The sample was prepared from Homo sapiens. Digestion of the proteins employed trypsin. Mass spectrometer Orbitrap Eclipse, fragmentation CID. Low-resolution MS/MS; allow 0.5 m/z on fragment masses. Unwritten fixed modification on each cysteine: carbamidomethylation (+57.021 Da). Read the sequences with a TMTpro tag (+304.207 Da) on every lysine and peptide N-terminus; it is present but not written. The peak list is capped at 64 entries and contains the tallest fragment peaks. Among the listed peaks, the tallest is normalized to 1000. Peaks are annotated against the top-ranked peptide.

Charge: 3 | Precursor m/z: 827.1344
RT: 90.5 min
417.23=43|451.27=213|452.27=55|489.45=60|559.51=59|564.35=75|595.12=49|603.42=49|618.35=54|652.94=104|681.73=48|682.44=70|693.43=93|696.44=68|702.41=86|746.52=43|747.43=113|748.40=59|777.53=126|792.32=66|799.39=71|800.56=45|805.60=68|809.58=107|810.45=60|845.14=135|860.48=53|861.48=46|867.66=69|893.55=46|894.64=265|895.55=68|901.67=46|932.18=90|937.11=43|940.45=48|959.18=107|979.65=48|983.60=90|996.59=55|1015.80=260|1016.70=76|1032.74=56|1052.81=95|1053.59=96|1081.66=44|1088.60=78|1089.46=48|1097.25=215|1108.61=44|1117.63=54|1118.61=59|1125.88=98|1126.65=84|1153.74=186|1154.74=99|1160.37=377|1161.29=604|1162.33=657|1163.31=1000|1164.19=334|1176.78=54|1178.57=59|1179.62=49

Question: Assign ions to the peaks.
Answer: 417.23 y3, 489.45 b2, 618.35 b3, 702.41 y15^3, 746.52 y10^2, 747.43 b4, 748.40 b4 iso1, 860.48 b5, 1052.81 y15^2, 1117.63 b7, 1178.57 y7, 1179.62 y7 iso1

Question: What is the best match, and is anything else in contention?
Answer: ALEELQEALAEKEELR - 0.99